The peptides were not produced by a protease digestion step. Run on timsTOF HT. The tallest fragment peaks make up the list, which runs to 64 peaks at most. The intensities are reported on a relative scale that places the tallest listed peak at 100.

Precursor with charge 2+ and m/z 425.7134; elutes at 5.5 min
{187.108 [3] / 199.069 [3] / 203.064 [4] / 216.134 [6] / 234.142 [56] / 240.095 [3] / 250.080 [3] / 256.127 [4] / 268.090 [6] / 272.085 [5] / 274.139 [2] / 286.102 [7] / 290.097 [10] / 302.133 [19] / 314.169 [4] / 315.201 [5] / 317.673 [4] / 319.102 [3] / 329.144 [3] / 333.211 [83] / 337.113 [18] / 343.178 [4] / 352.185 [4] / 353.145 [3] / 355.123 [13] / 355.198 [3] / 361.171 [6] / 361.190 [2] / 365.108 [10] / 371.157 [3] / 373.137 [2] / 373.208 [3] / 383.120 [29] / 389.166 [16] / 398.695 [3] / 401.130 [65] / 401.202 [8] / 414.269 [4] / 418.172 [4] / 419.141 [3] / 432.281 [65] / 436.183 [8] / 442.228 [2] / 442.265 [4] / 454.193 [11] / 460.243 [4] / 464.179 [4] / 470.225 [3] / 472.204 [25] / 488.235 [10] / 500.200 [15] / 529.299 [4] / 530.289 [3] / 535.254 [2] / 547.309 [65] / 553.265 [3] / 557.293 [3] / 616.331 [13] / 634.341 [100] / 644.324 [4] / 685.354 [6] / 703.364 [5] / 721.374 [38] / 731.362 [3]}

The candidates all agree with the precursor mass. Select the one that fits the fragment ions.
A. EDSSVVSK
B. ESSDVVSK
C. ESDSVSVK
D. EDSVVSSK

Choose B, ESSDVVSK.

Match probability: 0.99
Interpreted peaks:
| m/z | ion |
|---|---|
| 187.11 | internal-VS |
| 199.07 | b2-H2O+ |
| 216.13 | y2-H2O+ |
| 234.14 | y2+ |
| 272.09 | internal-SSD-H2O |
| 286.10 | b3-H2O+ |
| 290.10 | internal-SSD |
| 302.13 | internal-SDV |
| 314.17 | internal-DVV |
| 315.20 | y3-H2O+ |
| 317.67 | y6++ |
| 333.21 | y3+ |
| 352.19 | y7-H2O++ |
| 361.19 | y7++ |
| 389.17 | internal-SSDV |
| 401.13 | b4-H2O+ |
| 401.20 | internal-SDVV |
| 414.27 | y4-H2O+ |
| 419.14 | b4+ |
| 432.28 | y4+ |
| 500.20 | b5-H2O+ |
| 529.30 | y5-H2O+ |
| 547.31 | y5+ |
| 616.33 | y6-H2O+ |
| 634.34 | y6+ |
| 703.36 | y7-H2O+ |
| 721.37 | y7+ |